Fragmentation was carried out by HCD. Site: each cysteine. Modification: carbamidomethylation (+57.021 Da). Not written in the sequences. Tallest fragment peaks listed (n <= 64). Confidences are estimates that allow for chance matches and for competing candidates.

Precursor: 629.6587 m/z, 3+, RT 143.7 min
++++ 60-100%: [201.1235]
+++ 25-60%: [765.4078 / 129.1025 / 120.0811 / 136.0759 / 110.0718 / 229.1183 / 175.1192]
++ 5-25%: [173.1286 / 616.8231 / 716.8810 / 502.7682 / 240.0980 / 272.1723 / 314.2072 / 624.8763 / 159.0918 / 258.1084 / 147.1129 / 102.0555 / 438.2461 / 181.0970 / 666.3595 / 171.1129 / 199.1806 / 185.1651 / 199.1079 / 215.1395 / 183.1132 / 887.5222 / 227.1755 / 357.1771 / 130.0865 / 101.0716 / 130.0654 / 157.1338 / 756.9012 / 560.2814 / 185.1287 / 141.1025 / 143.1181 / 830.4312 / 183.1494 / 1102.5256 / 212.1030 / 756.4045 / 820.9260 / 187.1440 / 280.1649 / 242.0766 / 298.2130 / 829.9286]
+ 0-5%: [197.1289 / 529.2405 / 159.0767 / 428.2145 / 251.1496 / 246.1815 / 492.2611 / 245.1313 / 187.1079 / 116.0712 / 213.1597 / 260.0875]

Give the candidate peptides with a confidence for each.
DLEPTVIDEIRNGPYR
ID confidence: 99%

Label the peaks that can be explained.
y1+ (175.1192); y4+ (492.2611); y7++ (438.2461); y8++ (502.7682); y9++ (560.2814); y10++ (616.8231); y11++ (666.3595); y12++ (716.8810); y13++ (765.4078); y14++ (829.9286); b2+ (229.1183); y9-NH3+ (1102.5256); y13-H2O++ (756.4045); y13-NH3++ (756.9012); y14-H2O++ (820.9260); a2+ (201.1235); int. PT-CO (171.1129); int. PT-H2O (181.0970); int. VI-CO (185.1651); int. PT (199.1079); int. VI (213.1597); int. TVI (314.2072); immonium E (102.0555); immonium Y (136.0759); y14++ isotope (830.4312)

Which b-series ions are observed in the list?
b2.

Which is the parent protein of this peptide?
Tubulin alpha-4A chain (TUBA4A, P68366), residues 69 to 84.